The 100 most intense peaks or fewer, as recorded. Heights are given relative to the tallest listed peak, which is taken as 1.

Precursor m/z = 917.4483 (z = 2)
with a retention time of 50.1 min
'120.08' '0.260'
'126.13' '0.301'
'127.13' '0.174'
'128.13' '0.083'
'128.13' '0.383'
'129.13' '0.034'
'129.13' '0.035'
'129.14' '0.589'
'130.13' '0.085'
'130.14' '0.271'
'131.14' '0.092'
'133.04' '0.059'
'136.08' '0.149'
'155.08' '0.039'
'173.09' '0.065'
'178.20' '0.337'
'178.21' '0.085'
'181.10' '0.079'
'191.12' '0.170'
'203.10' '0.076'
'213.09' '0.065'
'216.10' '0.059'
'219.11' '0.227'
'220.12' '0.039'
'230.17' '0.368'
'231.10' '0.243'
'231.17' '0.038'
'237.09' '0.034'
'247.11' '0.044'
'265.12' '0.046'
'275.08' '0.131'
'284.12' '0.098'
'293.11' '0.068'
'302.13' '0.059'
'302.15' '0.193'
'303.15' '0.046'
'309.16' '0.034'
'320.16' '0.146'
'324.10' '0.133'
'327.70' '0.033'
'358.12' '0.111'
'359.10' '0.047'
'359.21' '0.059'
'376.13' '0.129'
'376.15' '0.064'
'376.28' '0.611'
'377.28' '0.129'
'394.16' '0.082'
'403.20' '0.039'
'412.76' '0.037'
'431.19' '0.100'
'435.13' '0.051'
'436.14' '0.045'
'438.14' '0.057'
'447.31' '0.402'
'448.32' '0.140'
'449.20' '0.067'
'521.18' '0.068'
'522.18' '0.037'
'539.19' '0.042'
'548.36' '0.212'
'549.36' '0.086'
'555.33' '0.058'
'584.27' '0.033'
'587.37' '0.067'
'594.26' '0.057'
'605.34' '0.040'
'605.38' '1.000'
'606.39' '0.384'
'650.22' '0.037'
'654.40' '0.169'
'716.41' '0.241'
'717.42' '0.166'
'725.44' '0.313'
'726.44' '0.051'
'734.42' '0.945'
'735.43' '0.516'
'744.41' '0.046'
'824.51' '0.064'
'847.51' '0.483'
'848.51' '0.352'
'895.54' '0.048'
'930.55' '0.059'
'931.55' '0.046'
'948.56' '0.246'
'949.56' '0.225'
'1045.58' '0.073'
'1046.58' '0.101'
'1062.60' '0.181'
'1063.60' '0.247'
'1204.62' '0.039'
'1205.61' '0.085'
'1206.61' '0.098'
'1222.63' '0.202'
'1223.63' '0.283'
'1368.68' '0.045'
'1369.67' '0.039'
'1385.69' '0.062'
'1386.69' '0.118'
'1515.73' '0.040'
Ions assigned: 376.28 = y1+ +K[TMT6plex], 447.31 = y2+ +A, 548.36 = y3+ +T, 605.38 = y4+ +G, 734.42 = y5+ +E, 847.51 = y6+ +I, 948.56 = y7+ +T, 1062.60 = y8+ +N, 1222.63 = y9+ +C[Carbamidomethyl], 1385.69 = y10+ +Y, 219.11 = b2+ +FA, 320.16 = b3+ +T, 449.20 = b4+ +E, 587.37 = y4-H2O+, 716.41 = y5-H2O+, 930.55 = y7-H2O+, 1045.58 = y8-NH3+, 1204.62 = y9-H2O+, 1205.61 = y9-NH3+, 302.15 = b3-H2O+, 431.19 = b4-H2O+, 594.26 = b5-H2O+, 191.12 = a2+, 155.08 = AT-H2O internal, 173.09 = AT internal, 203.10 = TE-CO internal, 213.09 = TE-H2O internal, 216.10 = NT internal, 231.10 = TE internal, 265.12 = EY-CO internal, 275.08 = C[Carbamidomethyl]N internal, 284.12 = ATE-H2O internal, 293.11 = EY internal, 302.13 = ATE internal, 324.10 = YC[Carbamidomethyl] internal, 358.12 = C[Carbamidomethyl]NT-H2O internal, 376.13 = C[Carbamidomethyl]NT internal, 376.15 = TEY-H2O internal, 394.16 = TEY internal, 438.14 = YC[Carbamidomethyl]N internal, 539.19 = YC[Carbamidomethyl]NT internal, 120.08 = immonium F, 133.04 = immonium C(cam), 136.08 = immonium Y, 230.17 = whole tag, 126.13 = reporter ion, 127.13 = reporter ion, 128.13 = reporter ion, 128.13 = reporter ion, 129.13 = reporter ion, 129.13 = reporter ion, 129.14 = reporter ion, 130.13 = reporter ion, 130.14 = reporter ion, 131.14 = reporter ion, 220.12 = b2+ M+1, 231.17 = whole tag M+1, 303.15 = b3-H2O+ M+1, 377.28 = y1+ M+1, 448.32 = y2+ M+1, 549.36 = y3+ M+1, 606.39 = y4+ M+1, 717.42 = y5-H2O+ M+1, 735.43 = y5+ M+1, 848.51 = y6+ M+1, 931.55 = y7-H2O+ M+1, 949.56 = y7+ M+1, 1206.61 = y9-NH3+ M+1, 1223.63 = y9+ M+1
Leading candidate: FATEYC[Carbamidomethyl]NTIEGTAK[TMT6plex], probability 99%
Mods: carbamidomethylation on C6 and a TMT 6/10/11-plex tag on K14 | Elemental formula: C77[13C]4H125N18[15N]O27S | Calculated mass: 1832.8818 Da | Precursor mass error: +0.2 ppm | Intensity explained: 84% | Backbone bonds with an ion: 12 of 13 | Protein match: Dynamin-1-like protein (Dnm1l, Q8K1M6) | Position in protein: 340-353 | Organism: Mus musculus | Residues whose order the peaks leave open: F1-A2

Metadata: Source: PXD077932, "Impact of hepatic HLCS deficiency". Species sampled: Mus musculus. Protease used: trypsin. These are HCD spectra acquired on Orbitrap Fusion Lumos.